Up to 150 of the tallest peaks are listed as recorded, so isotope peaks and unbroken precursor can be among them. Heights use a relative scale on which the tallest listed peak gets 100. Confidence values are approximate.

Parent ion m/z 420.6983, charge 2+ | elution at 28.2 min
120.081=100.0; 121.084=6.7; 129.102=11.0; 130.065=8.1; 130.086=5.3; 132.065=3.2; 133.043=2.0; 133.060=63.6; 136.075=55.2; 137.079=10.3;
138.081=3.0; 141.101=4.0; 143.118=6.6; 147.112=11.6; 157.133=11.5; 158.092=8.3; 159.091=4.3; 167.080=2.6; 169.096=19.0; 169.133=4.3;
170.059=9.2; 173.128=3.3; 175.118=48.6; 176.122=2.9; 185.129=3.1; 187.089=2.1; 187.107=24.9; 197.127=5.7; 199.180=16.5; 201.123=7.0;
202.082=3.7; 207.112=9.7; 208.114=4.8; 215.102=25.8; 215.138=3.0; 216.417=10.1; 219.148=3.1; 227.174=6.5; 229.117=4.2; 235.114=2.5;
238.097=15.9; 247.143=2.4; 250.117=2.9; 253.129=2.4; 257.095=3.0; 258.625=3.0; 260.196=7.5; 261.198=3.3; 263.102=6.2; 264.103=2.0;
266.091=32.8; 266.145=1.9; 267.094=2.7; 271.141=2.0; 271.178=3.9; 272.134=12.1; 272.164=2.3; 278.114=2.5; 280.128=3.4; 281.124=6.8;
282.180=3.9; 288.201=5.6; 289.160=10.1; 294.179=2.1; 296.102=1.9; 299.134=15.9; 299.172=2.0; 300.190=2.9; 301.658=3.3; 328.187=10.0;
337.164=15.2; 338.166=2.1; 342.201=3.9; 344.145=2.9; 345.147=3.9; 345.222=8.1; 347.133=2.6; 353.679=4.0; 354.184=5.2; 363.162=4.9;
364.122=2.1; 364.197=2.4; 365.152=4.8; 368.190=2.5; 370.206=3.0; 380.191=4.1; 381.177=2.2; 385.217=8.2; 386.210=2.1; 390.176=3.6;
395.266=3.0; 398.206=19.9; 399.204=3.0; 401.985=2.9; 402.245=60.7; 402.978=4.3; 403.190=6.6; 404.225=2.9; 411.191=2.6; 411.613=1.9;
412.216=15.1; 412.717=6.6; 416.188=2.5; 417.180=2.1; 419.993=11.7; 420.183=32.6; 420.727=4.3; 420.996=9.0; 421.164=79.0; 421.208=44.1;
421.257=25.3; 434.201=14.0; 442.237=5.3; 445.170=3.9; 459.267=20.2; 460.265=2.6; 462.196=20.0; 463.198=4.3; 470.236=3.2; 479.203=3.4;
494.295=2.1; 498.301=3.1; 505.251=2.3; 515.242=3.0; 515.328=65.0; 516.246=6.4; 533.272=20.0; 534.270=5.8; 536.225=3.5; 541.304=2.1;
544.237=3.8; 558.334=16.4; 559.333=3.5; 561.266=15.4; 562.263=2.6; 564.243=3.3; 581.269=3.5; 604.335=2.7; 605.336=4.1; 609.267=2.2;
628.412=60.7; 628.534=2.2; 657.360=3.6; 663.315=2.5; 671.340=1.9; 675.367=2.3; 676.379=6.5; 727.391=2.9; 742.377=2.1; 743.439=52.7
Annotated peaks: no ion series assigned
Interpretation: unidentified
Precursor neutral mass: 839.382 Da

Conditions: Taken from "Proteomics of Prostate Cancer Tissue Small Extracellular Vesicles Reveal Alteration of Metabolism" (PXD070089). Source species: Mus musculus. Experimental condition: material: prostate tissue small extracellular vesicles; extract: ultracentrifugation with iodixanol density cushion. Protease used: trypsin. Tandem mass spectra were obtained on Q Exactive HF by means of HCD fragmentation.